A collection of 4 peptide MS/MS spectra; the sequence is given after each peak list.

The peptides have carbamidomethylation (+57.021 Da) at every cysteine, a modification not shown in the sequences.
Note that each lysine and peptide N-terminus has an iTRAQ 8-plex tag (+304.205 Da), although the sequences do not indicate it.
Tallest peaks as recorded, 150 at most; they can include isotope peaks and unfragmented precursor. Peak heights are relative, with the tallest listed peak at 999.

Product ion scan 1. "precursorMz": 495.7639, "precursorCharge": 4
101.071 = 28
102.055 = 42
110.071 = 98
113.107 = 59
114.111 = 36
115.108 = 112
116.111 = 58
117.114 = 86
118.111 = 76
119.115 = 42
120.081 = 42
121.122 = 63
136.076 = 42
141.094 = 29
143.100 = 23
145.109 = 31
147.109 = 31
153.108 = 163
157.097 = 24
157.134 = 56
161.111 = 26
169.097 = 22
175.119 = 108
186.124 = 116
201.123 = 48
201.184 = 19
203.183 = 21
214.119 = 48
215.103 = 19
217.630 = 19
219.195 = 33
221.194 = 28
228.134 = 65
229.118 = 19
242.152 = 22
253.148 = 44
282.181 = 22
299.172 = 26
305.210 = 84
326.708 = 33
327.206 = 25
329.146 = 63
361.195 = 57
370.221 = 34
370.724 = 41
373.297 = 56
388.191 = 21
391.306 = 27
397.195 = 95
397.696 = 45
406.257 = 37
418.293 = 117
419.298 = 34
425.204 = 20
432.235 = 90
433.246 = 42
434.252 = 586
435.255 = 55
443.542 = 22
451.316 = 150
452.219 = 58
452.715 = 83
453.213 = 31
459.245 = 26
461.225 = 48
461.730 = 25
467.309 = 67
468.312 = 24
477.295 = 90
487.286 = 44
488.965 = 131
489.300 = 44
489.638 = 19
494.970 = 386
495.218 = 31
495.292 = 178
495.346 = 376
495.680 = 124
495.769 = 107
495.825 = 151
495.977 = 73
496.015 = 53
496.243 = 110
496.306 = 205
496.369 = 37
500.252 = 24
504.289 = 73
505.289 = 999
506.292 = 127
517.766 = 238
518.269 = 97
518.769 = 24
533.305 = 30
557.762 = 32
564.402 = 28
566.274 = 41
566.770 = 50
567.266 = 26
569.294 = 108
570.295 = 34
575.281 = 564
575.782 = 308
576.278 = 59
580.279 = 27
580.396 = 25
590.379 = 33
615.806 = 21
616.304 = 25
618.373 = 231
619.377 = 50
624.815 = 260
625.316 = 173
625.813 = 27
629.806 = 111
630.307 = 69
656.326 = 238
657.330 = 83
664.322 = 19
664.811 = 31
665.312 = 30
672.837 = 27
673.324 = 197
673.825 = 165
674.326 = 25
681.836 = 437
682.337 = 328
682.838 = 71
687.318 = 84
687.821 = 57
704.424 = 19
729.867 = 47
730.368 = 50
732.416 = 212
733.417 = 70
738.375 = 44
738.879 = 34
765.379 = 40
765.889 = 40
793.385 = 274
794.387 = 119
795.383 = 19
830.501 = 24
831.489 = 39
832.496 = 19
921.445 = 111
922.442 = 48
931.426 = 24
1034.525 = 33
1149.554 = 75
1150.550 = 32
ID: EALNVDLQHSHAWR
Estimated confidence: 0.99
Alternatives: nothing close
Modifications: only the fixed ones | Chemical formula: C80[13C]7H134N27[15N]O25 | Calculated monoisotopic mass: 1979.0280 Da | Precursor mass error: -0.8 ppm
Assigned peaks: y1 175.12, y2 361.20, y3 432.24, y4 569.29, y5 656.33, y6 793.39, y6^2 397.20, y7 921.45, y7^2 461.23, y8 1034.53, y8^2 517.77, y9 1149.55, y9^2 575.28, y10^2 624.82, y11^2 681.84, y12^2 738.38, b1 434.25, b2 505.29, b3 618.37, b4 732.42, b5 831.49, y6-18^2 388.19, y7-18^2 452.22, y7-17^2 452.72, y9-18^2 566.27, y9-17^2 566.77, y10-18^2 615.81, y10-17^2 616.30, y11-18^2 672.84, y11-17^2 673.32, y12-17^2 729.87, y13-17^2 765.38, b2-18 487.29, a1 406.26, a2 477.30, a3 590.38, a4 704.42, NV-28 internal 186.12, DL-28 internal 201.12, NV internal 214.12, VD internal 215.10, LN internal 228.13, DL internal 229.12, LQ internal 242.15, ALN internal 299.17, NVD internal 329.15, imm(Q) 101.07, imm(E) 102.06, imm(H) 110.07, tag ion 305.21, reporter ion 113.11, reporter ion 114.11, reporter ion 115.11, reporter ion 116.11, reporter ion 117.11, reporter ion 118.11, reporter ion 119.12, reporter ion 121.12, y6^2 13C 397.70, b1 13C 435.26, y7-17^2 13C 453.21, y7^2 13C 461.73, b2 13C 506.29, y8^2 13C 518.27, y8^2 13C2 518.77, y4 13C 570.30, y9^2 13C 575.78, b3 13C 619.38, y10^2 13C 625.32, y10^2 13C2 625.81, y5 13C 657.33, y11-17^2 13C 673.83, y11-17^2 13C2 674.33, y11^2 13C 682.34, y11^2 13C2 682.84, y12-17^2 13C 730.37, b4 13C 733.42, y12^2 13C 738.88, y6 13C 794.39, b5 13C 832.50, y7 13C 922.44, y9 13C 1150.55

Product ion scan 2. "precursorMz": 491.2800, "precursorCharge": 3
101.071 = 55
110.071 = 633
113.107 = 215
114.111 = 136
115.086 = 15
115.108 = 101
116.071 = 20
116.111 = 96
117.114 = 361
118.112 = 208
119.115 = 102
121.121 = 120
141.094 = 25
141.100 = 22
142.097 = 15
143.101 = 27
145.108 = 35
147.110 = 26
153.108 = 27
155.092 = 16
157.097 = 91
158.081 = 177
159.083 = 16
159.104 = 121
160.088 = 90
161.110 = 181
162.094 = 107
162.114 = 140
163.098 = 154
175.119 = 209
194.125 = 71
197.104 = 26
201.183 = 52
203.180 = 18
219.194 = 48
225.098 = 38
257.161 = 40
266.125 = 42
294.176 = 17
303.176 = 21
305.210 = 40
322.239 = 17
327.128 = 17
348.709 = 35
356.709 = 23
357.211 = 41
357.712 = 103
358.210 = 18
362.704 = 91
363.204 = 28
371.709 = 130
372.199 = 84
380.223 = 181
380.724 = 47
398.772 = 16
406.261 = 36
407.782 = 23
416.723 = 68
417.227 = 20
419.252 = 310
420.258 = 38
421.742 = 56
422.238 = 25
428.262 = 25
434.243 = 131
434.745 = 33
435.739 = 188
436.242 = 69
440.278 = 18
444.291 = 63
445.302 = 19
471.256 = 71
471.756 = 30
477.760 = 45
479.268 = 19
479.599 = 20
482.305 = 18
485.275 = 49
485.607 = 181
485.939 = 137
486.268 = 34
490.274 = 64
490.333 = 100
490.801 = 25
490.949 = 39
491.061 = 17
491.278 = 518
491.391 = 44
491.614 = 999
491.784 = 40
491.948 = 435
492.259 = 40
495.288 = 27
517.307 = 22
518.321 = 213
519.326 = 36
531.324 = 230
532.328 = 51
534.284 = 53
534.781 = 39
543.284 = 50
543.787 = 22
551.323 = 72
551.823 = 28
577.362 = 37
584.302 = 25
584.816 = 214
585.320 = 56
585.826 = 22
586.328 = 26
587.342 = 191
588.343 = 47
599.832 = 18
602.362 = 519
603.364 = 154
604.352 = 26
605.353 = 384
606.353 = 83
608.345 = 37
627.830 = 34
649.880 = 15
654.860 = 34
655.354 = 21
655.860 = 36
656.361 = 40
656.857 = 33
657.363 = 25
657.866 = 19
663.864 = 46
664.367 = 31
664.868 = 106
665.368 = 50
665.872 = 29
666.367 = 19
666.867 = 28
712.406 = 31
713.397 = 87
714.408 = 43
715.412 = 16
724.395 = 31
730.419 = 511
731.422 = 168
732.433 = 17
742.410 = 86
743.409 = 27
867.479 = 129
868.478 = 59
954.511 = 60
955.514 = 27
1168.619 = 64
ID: NVSHQASGLVR
Estimated confidence: 0.99
Alternatives: nothing close
Modifications: only the fixed ones | Chemical formula: C55[13C]7H106N21[15N]O19 | Calculated monoisotopic mass: 1470.8210 Da | Precursor mass error: -1.9 ppm
Assigned peaks: y1 175.12, y4 444.29, y5 531.32, y6 602.36, y7 730.42, y8 867.48, y8^2 434.24, y9 954.51, y9^2 477.76, b1 419.25, b2 518.32, b3 605.35, b4 742.41, b4^2 371.71, b5^2 435.74, b6^2 471.26, b8^2 543.28, b9^2 599.83, y2-17 257.16, y7-18 712.41, y7-17 713.40, y7-18^2 356.71, b3-18 587.34, b4-18 724.40, b4-18^2 362.70, b8-18^2 534.28, a3 577.36, precursor-18^3 485.28, precursor-17^3 485.61, precursor^3 491.28, SH-28 internal 197.10, SH internal 225.10, HQ internal 266.13, SGLV internal 357.21, imm(Q) 101.07, imm(H) 110.07, tag ion 305.21, reporter ion 113.11, reporter ion 114.11, reporter ion 115.11, reporter ion 116.11, reporter ion 117.11, reporter ion 118.11, reporter ion 119.12, reporter ion 121.12, b4-18^2 13C 363.20, b1 13C 420.26, y8^2 13C 434.75, b5^2 13C 436.24, b6^2 13C 471.76, precursor-17^3 13C 485.94, b2 13C 519.33, y5 13C 532.33, b8-18^2 13C 534.78, b8^2 13C 543.79, b3-18 13C 588.34, y6 13C 603.36, b3 13C 606.35, y7 13C 731.42, b4 13C 743.41, y8 13C 868.48, y9 13C 955.51

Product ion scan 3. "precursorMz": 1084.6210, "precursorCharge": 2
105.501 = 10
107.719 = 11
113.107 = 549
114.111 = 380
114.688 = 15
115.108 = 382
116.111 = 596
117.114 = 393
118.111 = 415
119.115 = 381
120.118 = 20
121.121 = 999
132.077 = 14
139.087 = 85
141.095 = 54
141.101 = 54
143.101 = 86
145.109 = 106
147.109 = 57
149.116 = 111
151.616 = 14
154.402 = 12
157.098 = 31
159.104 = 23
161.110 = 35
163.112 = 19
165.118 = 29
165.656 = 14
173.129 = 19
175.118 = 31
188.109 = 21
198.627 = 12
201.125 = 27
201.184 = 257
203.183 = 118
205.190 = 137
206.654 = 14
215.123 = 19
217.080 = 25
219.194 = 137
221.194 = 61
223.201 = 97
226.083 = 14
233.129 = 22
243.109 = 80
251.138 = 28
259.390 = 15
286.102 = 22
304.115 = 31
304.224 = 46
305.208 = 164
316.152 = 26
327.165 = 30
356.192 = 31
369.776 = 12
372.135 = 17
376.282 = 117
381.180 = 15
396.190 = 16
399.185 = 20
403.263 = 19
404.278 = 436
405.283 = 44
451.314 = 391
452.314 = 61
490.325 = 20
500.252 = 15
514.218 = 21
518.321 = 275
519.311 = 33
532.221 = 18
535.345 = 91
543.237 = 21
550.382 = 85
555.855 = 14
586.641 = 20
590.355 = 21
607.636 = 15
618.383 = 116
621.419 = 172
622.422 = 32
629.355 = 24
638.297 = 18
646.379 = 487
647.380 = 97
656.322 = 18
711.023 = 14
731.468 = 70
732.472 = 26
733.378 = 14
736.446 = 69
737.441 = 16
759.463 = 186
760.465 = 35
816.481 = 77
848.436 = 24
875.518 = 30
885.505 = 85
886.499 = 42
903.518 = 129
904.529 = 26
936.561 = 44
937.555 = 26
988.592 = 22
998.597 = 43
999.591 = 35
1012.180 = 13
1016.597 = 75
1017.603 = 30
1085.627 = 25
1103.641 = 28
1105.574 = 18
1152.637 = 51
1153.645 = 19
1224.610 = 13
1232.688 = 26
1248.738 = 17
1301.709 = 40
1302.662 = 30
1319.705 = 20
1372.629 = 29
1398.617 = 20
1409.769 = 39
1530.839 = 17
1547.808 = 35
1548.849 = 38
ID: VNQIGSISESIDAVK
Estimated confidence: 0.99
Alternatives: nothing close
Modifications: only the fixed ones | Chemical formula: C80[13C]14H162N24[15N]2O31 | Calculated monoisotopic mass: 2167.2310 Da | Precursor mass error: -1.6 ppm
Assigned peaks: y1 451.31, y2 550.38, y3 621.42, y4 736.45, y6 936.56, y8 1152.64, y11 1409.77, b1 404.28, b2 518.32, b3 646.38, b4 759.46, b5 816.48, b6 903.52, b7 1016.60, b8 1103.64, b10 1319.71, b12 1547.81, b3-17 629.36, b6-18 885.51, b7-18 998.60, b10-17 1302.66, a1 376.28, a2 490.33, a3 618.38, a4 731.47, a6 875.52, SE internal 217.08, NQ internal 243.11, NQI internal 356.19, tag ion 305.21, reporter ion 113.11, reporter ion 114.11, reporter ion 115.11, reporter ion 116.11, reporter ion 117.11, reporter ion 118.11, reporter ion 119.12, reporter ion 120.12, reporter ion 121.12, b1 13C 405.28, y1 13C 452.31, y3 13C 622.42, b3 13C 647.38, a4 13C 732.47, b4 13C 760.47, b6 13C 904.53, b7 13C 1017.60, y8 13C 1153.65

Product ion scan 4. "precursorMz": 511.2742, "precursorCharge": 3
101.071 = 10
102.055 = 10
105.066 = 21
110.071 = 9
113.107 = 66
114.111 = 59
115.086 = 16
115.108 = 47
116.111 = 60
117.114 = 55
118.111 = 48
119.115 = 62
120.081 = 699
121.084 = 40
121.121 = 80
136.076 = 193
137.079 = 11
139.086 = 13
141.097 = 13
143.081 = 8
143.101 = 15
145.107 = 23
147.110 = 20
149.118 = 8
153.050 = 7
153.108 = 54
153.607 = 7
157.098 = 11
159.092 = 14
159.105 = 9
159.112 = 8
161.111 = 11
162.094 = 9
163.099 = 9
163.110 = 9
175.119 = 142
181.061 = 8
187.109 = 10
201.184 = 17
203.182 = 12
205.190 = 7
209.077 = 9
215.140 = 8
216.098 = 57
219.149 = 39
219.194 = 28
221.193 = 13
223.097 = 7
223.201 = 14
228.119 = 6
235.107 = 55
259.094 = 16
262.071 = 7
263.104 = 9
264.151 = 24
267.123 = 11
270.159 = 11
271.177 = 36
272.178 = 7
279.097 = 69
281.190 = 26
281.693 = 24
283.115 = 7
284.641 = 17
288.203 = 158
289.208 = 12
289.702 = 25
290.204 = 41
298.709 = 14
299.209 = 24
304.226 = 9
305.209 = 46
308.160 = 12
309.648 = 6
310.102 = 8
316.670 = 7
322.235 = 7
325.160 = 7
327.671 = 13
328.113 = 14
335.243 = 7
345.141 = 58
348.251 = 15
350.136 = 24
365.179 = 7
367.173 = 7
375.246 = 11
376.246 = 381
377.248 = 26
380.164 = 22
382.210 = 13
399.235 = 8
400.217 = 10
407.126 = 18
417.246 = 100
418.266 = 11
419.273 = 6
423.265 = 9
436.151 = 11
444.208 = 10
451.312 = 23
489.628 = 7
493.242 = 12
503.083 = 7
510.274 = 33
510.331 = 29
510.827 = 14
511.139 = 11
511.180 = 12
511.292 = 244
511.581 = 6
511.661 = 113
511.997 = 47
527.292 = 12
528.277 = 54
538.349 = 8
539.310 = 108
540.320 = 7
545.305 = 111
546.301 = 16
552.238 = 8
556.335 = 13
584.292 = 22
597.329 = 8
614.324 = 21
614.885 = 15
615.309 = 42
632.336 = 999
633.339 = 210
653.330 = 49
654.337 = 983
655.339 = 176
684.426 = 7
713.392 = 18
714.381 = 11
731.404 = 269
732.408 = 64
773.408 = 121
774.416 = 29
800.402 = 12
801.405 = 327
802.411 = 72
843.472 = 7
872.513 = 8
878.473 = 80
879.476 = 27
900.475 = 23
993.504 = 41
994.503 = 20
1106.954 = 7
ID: AYDFVSQELR
Estimated confidence: 0.99
Alternatives: nothing close
Modifications: only the fixed ones | Chemical formula: C62[13C]7H106N17[15N]O21 | Calculated monoisotopic mass: 1530.7985 Da | Precursor mass error: +1.5 ppm
Assigned peaks: y1 175.12, y2 288.20, y3 417.25, y4 545.31, y5 632.34, y5^2 316.67, y6 731.40, y7 878.47, y8 993.50, b1 376.25, b2 539.31, b3 654.34, b4 801.41, b5 900.48, y2-17 271.18, y3-18 399.24, y3-17 400.22, y4-18 527.29, y4-17 528.28, y4-18^2 264.15, y5-18 614.32, y5-17 615.31, y5-17^2 308.16, y6-18 713.39, y6-17 714.38, a1 348.25, a4 773.41, VS-28 internal 159.11, VS internal 187.11, SQ internal 216.10, DF-28 internal 235.11, DF internal 263.10, YD internal 279.10, SQE internal 345.14, VSQE internal 444.21, imm(Q) 101.07, imm(E) 102.06, imm(Y) 136.08, reporter ion 113.11, reporter ion 114.11, reporter ion 115.11, reporter ion 116.11, reporter ion 117.11, reporter ion 118.11, reporter ion 119.12, reporter ion 121.12, imm(Y) 13C 137.08, y2-17 13C 272.18, y2 13C 289.21, b1 13C 377.25, y5 13C 633.34, b3 13C 655.34, y6 13C 732.41, a4 13C 774.42, b4 13C 802.41, y7 13C 879.48, y8 13C 994.50

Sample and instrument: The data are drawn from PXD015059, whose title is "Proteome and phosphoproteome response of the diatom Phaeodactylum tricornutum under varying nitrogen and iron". Organism: Phaeodactylum tricornutum. Peptides were generated by digestion with trypsin. The instrument used was LTQ Orbitrap Velos.